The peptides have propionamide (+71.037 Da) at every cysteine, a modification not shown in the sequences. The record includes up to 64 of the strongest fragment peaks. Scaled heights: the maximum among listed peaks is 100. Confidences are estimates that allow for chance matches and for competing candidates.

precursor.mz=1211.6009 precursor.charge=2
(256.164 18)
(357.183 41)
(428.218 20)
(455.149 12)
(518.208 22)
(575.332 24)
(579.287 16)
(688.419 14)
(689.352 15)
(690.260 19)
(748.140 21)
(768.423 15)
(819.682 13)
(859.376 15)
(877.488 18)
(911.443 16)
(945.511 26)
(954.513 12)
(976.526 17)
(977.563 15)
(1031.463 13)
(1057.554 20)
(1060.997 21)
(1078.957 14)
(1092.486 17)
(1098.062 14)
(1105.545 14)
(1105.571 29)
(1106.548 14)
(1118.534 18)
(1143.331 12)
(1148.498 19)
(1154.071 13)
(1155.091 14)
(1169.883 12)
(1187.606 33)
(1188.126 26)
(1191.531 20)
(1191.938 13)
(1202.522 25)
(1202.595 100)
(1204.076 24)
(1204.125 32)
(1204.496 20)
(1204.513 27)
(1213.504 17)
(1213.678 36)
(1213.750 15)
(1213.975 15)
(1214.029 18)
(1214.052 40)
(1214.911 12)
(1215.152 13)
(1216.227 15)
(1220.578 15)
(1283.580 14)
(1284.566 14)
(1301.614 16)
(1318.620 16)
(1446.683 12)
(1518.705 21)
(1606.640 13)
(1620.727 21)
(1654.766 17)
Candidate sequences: {"DLGALAQVHAEN(deam)GDIVEEEQKR": 0.45}
Precursor neutral mass: 2421.187 Da
Assignments: 689.352 y5, 1202.595 y10, 1446.683 y12, 1654.766 y14, 1154.071 y21²⁺, 357.183 b4, 768.423 b8, 976.526 b10, 1105.571 b11, 1220.578 b12, 256.164 internal ALA

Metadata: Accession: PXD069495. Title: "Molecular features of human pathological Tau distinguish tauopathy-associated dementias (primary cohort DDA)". The material is from Homo sapiens. Experimental condition: material: cerebral cortex; clinical group: chronic traumatic encephalopathy; extract: sarkosyl-insoluble fraction. Protease: trypsin. Instrument used: timsTOF Pro.